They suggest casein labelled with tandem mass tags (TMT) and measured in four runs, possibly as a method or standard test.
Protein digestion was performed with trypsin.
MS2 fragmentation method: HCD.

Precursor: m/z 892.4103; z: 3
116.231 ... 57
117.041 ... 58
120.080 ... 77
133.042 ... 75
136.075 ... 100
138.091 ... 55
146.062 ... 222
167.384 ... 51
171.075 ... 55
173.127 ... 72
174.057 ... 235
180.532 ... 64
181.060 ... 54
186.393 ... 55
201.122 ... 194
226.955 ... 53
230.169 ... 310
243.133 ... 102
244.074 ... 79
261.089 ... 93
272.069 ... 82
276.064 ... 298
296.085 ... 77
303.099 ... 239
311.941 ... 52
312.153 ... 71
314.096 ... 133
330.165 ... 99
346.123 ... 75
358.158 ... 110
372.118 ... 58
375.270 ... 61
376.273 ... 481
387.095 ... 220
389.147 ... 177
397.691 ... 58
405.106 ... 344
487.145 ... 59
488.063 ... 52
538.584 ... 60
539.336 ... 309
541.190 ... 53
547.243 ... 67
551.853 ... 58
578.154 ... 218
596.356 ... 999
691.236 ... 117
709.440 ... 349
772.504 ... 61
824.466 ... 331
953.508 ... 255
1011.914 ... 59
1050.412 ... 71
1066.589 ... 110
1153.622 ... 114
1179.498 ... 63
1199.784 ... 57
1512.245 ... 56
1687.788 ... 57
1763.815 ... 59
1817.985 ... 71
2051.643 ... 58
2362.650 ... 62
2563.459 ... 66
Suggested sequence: [Acetyl]-MEC[Carbamidomethyl]DLMETDILESLEDLGYK[TMT6plex]
P(correct): 0.99
PTMs: acetylation on the N-terminus, carbamidomethylation on C3 and a TMT 6/10/11-plex tag on K20
Monoisotopic mass: 2674.2267 Da
Error: -6.6 ppm
Matched intensity: 74%
Residues whose order the peaks leave open: C3-D4, M6-E12
Peak assignments:
133.042: immonium C(cam)
136.075: immonium Y
146.062: a(1)
173.127: internal-SL-CO
174.057: b(1)
201.122: internal-SL
230.169: tag ion
243.133: internal-LE
261.089: internal-ME
276.064: internal-C[Carbamidomethyl]D
303.099: b(2)
312.153: internal-TDI-H2O
330.165: internal-TDI
346.123: internal-ETD
358.158: internal-LED
376.273: y(1)
387.095: internal-EC[Carbamidomethyl]D-H2O
389.147: internal-C[Carbamidomethyl]DL
405.106: internal-EC[Carbamidomethyl]D
539.336: y(2)
578.154: b(4)
596.356: y(3)
691.236: b(5)
709.440: y(4)
824.466: y(5)
953.508: y(6)
1066.589: y(7)
1153.622: y(8)